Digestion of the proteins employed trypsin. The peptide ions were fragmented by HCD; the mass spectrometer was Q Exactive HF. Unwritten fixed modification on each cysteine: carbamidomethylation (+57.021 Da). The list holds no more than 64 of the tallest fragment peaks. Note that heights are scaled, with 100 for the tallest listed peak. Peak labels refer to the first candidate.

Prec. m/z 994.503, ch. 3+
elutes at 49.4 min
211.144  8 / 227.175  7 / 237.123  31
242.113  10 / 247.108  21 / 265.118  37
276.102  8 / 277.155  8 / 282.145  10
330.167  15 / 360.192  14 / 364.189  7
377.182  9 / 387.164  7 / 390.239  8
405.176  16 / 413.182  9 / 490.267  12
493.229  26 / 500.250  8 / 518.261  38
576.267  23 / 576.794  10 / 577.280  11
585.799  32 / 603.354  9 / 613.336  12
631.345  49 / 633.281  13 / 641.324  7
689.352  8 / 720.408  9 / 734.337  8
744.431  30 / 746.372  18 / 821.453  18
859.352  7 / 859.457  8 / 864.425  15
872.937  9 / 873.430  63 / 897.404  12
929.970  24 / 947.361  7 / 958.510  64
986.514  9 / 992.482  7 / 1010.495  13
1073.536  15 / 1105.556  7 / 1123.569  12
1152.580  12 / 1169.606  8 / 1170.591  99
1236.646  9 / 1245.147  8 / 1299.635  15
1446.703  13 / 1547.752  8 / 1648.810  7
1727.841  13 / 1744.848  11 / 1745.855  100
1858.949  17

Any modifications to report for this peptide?
Yes. To report: deamidation on N18.

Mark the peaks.
y6 = 720.408 | y7 +T = 821.453 | y8 +H = 958.510 | y9 +N[+0.9840] = 1073.536 | y10 +P = 1170.591 | y10++ = 585.799 | y11 +E = 1299.635 | y12 +F = 1446.703 | y13 +T = 1547.752 | y14 +T = 1648.810 | y15 +P = 1745.855 | y15++ = 873.430 | y16 +I = 1858.949 | y16++ = 929.970 | y17++ +I = 986.514 | y22++ = 1245.147 | b2 +YT = 265.118 | b4 +LD = 493.229 | b7 +PGS = 734.337 | b8 +Y = 897.404 | b9 +L = 1010.495 | b10 +I = 1123.569 | b11 +I = 1236.646 | y10-H2O = 1152.580 | y10-H2O++ = 576.794 | y10-NH3++ = 577.280 | y11-H2O++ = 641.324 | y15-H2O = 1727.841 | y15-H2O++ = 864.425 | b2-H2O = 247.108 | b3-H2O = 360.192 | b9-H2O = 992.482 | b10-H2O = 1105.556 | a2 = 237.123 | internal-IP = 211.144 | internal-LI = 227.175 | internal-PGS = 242.113 | internal-YL = 277.155 | internal-TLD = 330.167 | internal-SYL = 364.189 | internal-YLI = 390.239 | internal-PGSY = 405.176 | internal-PGSYL = 518.261 | internal-PTTFE = 576.267 | internal-PGSYLI = 631.345

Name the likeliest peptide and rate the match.
#1 YTLDPGSYLIIPTTFEPN[+0.9840]HTGEFIVR (confident, 99%)

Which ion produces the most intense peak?
The ion observed at m/z 1745.855 is y15. It represents the last 15 residues (PTTFEPNHTGEFIVR), charge 1+.